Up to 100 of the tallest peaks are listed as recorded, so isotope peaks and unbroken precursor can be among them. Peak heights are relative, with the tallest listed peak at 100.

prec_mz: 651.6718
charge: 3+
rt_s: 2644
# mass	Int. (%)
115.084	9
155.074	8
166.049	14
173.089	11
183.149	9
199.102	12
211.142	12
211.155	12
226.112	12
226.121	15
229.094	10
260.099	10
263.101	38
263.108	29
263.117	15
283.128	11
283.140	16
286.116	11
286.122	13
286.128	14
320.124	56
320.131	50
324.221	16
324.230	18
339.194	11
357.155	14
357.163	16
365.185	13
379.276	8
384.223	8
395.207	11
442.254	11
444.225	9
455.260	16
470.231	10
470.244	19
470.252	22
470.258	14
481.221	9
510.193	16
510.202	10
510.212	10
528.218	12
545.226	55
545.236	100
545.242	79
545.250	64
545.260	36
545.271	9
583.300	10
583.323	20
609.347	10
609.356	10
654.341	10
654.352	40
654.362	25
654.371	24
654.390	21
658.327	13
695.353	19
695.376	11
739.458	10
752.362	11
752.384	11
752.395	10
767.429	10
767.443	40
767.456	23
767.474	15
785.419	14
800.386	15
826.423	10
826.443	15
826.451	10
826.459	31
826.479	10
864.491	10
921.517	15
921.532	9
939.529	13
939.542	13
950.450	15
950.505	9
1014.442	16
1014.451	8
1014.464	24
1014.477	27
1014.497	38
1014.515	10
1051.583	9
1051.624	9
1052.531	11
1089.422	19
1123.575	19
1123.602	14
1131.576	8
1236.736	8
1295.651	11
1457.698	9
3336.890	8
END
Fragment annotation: 166.049 y1 +M[Oxidation], 263.108 y2 +P, 320.124 y3 +G, 545.236 y5 +PQ, 658.327 y6 +L, 1014.477 y10, 1457.698 y14, 173.089 b2 +AT, 826.451 b8, 939.529 b9 +L, 1295.651 b13, 528.218 y5-17, 609.347 b6-18, 921.517 b9-18
Peptide matches:
1) ATPLLMQALPMGALPQGPM[Oxidation] (near certain, 99%)
Mods: oxidation on M19 | Molecular formula: C86H145N21O24S3 | Monoisotopic mass: 1951.9933 Da | Precursor mass error: +0.1 ppm | Share of listed intensity explained: 18% | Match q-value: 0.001 | Protein's organism: Homo sapiens | Order not fixed by the main ion series: A1-T2, P3-L5, M6-A8, P10-A13, P15-Q16

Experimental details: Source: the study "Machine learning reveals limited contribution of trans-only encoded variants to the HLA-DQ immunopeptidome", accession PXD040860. Sample organism: Homo sapiens. The peptides under study were measured in the absence of a protease digestion step. Acquisition was done on TripleTOF 5600.